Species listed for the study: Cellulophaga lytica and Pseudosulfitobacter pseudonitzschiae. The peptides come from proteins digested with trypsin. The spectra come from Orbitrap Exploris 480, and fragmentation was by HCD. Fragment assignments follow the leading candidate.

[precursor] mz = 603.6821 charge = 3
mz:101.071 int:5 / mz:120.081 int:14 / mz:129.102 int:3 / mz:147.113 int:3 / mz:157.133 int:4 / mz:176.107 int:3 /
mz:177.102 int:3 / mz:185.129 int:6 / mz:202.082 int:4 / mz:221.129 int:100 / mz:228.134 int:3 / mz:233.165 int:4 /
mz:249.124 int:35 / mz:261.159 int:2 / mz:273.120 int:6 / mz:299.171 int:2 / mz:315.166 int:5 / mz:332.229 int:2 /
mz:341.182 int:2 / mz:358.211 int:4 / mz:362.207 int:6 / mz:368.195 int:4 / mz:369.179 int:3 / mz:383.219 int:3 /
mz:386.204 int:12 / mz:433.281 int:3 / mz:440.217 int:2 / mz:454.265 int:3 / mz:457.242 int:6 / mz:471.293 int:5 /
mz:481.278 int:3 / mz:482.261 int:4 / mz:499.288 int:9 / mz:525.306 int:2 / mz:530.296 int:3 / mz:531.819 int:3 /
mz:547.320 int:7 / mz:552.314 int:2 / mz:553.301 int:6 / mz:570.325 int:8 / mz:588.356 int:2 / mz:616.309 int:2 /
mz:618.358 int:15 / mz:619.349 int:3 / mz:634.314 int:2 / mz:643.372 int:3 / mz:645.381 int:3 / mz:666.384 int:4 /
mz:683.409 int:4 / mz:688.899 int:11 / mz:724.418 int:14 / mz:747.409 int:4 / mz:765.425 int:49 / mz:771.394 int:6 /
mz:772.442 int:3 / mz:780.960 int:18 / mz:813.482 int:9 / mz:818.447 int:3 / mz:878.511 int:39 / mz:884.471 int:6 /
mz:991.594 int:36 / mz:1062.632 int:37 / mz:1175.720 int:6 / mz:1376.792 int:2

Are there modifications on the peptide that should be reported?
No modification to report.

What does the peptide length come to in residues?
The peptide is 17 residues long.

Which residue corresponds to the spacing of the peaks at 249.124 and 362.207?
The observed gap, 113.083, agrees with the residue mass of leucine or isoleucine (L/I), 113.084.

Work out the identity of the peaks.
imm. F: 120.081
y1-18: 129.102
y1: 147.113
internal LA-28: 157.133
internal LA: 185.129
internal SN: 202.082
a2: 221.129
internal NL: 228.134
internal FL-28: 233.165
b2: 249.124
internal FL: 261.159
internal ASN: 273.120
internal NLA: 299.171
internal SNL: 315.166
y3: 332.229
b3: 362.207
y7^2: 383.219
internal LASN: 386.204
y4: 433.281
y5-17: 530.296
y10^2: 531.819
y5: 547.320
y11^2: 588.356
b6-18: 616.309
y6: 618.358
b6: 634.314
y12^2: 645.381
y13^2: 688.899
y14^2: 724.418
b7: 747.409
y7: 765.425
y15-17^2: 772.442
y15^2: 780.960
b8: 818.447
y8: 878.511
y9: 991.594
y10: 1062.632
y11: 1175.720
y13: 1376.792

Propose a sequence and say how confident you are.
TFLASNLALIFANTGKK
Est. probability: 99%

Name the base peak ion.
The signal at m/z 221.129 is annotated a2: the first 2 residues (TF), charge 1+, minus CO.